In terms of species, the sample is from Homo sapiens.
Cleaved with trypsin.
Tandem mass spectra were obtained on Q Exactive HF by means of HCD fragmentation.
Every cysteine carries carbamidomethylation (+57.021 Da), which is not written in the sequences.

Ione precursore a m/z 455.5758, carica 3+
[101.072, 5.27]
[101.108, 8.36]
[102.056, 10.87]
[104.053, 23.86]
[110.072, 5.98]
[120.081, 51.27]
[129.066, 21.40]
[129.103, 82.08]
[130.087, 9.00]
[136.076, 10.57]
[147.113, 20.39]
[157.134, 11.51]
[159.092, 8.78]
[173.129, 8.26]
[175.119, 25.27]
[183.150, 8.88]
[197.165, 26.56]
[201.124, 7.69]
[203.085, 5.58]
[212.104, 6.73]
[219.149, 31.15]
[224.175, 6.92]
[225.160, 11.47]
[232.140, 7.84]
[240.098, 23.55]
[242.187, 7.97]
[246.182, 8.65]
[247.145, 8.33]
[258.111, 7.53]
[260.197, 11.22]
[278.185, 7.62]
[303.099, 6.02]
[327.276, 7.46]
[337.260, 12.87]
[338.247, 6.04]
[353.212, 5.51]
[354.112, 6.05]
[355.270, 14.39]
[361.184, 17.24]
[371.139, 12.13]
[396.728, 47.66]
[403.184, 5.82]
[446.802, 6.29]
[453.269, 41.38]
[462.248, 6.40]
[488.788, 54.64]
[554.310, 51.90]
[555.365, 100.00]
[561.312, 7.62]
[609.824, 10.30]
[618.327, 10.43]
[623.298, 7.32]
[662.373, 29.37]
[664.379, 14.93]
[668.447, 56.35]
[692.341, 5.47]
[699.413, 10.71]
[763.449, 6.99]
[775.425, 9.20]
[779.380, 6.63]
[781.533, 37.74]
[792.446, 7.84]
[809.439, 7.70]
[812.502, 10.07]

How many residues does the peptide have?
Residues: 12.

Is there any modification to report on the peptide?
No, none to report.

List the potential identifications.
EQMAISGGFIRR
P(correct): 0.99
Alternative assignments: none close

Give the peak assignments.
488.788 = y_9(2+) | 554.310 = y_10(2+) | 120.081 = Imm-F | 396.728 = y_7(2+) | 453.269 = y_8(2+) | 175.119 = y_1 | 104.053 = Imm-M | 240.098 = b_2-18 | 371.139 = b_3-18 | 102.056 = a_1 | 609.824 = y_11-17(2+) | 775.425 = y_7-17 | 792.446 = y_7 | 258.111 = b_2 | 353.212 = y_6(2+) | 101.072 = Imm-Q
Probably mixed in: KLLPAVLR/2 at m/z 455.32, with 242.187 = b_2 | 355.270 = b_3 | 555.365 = y_5 | 668.447 = y_6 | 781.533 = y_7